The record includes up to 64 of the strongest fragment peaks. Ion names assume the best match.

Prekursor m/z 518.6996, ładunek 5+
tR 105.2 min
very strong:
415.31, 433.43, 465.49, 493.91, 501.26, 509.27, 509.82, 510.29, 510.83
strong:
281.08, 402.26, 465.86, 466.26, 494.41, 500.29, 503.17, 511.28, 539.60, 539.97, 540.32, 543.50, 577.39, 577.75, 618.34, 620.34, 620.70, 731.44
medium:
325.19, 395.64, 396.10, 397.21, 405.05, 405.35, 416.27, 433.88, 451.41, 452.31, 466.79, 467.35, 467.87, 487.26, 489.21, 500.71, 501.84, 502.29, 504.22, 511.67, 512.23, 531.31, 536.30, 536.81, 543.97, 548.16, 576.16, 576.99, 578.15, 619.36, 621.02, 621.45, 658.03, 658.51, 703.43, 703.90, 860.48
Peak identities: {"402.26": "y3", "531.31": "y4", "618.34": "y5", "731.44": "y6", "860.48": "y7", "487.26": "y8^2", "703.43": "y9^2", "397.21": "b4", "536.30": "b7^2", "539.97": "b9^3", "619.36": "y5 13C"}
Possible peptides:
#1 HGDSLK(+304.21)EIK(+304.21)IEISELNR, high
Modified residues: an iTRAQ 8-plex tag on K6 and an iTRAQ 8-plex tag on K9 | Chemical formula: C99[13C]14H193N31[15N]2O35 | Error: -5.1 ppm | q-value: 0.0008 | Source protein: Keratin, type II cytoskeletal 2 epidermal (KRT2, P35908) | Protein positions: 385-401 | Taxon: Homo sapiens

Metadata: Origin (species): Homo sapiens. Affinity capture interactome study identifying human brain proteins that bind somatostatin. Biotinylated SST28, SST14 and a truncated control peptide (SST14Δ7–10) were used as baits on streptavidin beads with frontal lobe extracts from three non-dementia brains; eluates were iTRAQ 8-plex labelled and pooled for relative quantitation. Conditions of this sample: material: brain frontal lobe extract; clinical group: non-dementia postmortem; extract: streptavidin affinity capture eluate with biotinylated somatostatin peptide baits; mixed baits: SST28, SST14, SST14Δ7–10 control. The proteins were cleaved with trypsin. Instrument: Orbitrap Fusion ETD (fragmentation by CID). Fragments were measured at unit resolution, so match them within 0.5 m/z.